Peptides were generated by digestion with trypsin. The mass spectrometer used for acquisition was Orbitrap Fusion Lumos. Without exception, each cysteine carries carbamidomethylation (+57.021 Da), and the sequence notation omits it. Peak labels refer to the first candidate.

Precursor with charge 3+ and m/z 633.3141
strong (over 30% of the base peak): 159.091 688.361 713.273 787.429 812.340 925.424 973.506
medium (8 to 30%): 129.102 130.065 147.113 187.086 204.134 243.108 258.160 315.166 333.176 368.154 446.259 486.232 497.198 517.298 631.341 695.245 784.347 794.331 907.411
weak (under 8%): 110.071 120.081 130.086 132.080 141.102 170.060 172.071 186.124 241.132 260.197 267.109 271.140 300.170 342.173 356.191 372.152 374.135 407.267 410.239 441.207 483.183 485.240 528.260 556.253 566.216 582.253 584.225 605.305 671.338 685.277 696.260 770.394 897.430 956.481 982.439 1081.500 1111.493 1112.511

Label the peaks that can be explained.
{"y7": 688.361, "b7": 812.340, "imm W": 159.091, "b8": 925.424, "y8": 787.429, "b6": 713.273, "y9": 973.506, "y3": 333.176, "y6": 631.341, "y2": 204.134, "a7": 784.347, "y3-H2O": 315.166, "b4": 497.198, "int GNA": 243.108, "b8-H2O": 907.411, "y1": 147.113, "y5": 517.298, "y4": 446.259, "y1-H2O": 129.102, "b3": 368.154, "b7-H2O": 794.331, "b9": 1111.493, "b5": 584.225, "y9-NH3": 956.481, "int LW": 300.170, "a8": 897.430, "imm H": 110.071, "int GNAI": 356.191, "y1-NH3": 130.086, "b9 2+": 556.253, "a6": 685.277, "int EH": 267.109, "y7-NH3": 671.338, "int GN": 172.071, "y2-H2O": 186.124, "int VGN": 271.140, "int EHES": 483.183, "b5-H2O": 566.216}

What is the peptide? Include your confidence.
TEHESEVLWVGNAIEGK 99%

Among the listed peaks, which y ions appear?
y1, y2, y3, y4, y5, y6, y7, y8 and y9.

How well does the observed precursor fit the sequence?
Theory gives m/z 633.3145; the error is then -0.7 ppm.

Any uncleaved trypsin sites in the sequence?
No.

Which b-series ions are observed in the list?
b3, b4, b5, b6, b7, b8 and b9.